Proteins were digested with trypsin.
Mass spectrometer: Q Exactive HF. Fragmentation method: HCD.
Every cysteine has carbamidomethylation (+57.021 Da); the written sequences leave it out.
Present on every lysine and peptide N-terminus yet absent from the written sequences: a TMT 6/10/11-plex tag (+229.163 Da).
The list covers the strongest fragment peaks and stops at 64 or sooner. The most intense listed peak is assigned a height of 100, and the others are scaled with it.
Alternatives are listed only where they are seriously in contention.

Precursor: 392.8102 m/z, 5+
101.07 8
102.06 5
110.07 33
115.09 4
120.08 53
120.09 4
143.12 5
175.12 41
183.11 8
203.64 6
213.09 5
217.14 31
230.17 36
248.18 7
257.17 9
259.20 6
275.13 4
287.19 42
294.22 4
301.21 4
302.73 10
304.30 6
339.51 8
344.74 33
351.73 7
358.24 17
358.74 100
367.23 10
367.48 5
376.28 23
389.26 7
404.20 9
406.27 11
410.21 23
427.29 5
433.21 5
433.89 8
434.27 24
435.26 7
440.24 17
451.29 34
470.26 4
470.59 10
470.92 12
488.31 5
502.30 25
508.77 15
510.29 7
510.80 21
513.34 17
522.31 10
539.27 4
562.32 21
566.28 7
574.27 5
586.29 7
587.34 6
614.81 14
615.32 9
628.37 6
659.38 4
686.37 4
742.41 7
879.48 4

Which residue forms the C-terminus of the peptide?
Lysine (K).

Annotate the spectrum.
376.28 = y1, 513.34 = y2, 257.17 = y2 2+, 628.37 = y3, 742.41 = y4, 879.48 = y5, 440.24 = y5 2+, 508.77 = y6 2+, 339.51 = y6 3+, 566.28 = y7 2+, 614.81 = y8 2+, 410.21 = y8 3+, 433.89 = y9 3+, 287.19 = b1, 434.27 = b2, 562.32 = b3, 259.20 = a1, 406.27 = a2, 101.07 = imm. Q, 110.07 = imm. H, 120.08 = imm. F, 230.17 = cleaved tag

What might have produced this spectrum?
GFQVAPDHHNDHK 99%

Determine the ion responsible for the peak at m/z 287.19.
m/z 287.19 is identified as b1, representing the first residue (G), charge 1+.

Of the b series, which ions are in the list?
b1, b2 and b3.

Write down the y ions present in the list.
y1, y2, y3, y4, y5, y6, y7, y8 and y9.

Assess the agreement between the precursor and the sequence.
Calculation gives m/z 392.8096, hence an error of +1.5 ppm.